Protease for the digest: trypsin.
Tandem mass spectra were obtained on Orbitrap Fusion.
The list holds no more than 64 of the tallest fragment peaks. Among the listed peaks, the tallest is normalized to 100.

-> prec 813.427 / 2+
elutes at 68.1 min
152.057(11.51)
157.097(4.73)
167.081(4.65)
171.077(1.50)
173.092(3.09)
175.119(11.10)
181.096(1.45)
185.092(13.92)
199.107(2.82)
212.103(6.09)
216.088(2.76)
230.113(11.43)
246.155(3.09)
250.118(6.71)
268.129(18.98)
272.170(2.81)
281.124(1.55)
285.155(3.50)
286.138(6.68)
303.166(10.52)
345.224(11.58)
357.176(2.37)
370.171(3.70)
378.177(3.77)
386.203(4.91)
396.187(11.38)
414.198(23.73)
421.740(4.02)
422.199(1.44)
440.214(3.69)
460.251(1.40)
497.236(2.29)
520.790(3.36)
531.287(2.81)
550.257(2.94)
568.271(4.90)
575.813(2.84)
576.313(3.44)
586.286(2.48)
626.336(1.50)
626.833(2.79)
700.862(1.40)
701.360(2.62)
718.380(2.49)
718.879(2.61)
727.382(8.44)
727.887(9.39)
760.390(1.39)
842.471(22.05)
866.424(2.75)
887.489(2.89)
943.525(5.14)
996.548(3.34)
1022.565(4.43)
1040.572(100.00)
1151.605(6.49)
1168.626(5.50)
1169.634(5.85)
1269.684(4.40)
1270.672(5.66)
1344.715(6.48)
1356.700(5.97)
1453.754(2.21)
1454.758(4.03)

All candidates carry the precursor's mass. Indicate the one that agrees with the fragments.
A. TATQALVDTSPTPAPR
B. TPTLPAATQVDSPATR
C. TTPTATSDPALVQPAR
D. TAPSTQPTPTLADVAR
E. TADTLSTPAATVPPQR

Option D. Count of matched b and y ions: 5 for A, 3 for B, 2 for C, 18 for D and 4 for E.

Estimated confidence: 0.99
Assignments:
175.119	y1
246.155	y2
345.224	y3
460.251	y4
531.287	y5
842.471	y8
421.740	y8²⁺
943.525	y9
1040.572	y10
520.790	y10²⁺
1168.626	y11
1269.684	y12
1356.700	y13
1453.754	y14
727.382	y14²⁺
173.092	b2
357.176	b4
586.286	b6
1022.565	y10-H2O
1151.605	y11-NH3
575.813	y11-H2O²⁺
626.336	y12-H2O²⁺
626.833	y12-NH3²⁺
718.380	y14-H2O²⁺
440.214	b5-H2O
568.271	b6-H2O
157.097	int(PS-CO)
167.081	int(PS-H2O)
181.096	int(PT-H2O)
185.092	int(PS)
199.107	int(PT)
212.103	int(TQ-H2O)
230.113	int(TQ)
268.129	int(PST-H2O)
286.138	int(PST)
414.198	int(PSTQ)
576.313	y11-H2O²⁺ iso1
718.879	y14-H2O²⁺ iso1
727.887	y14²⁺ iso1
1169.634	y11 iso1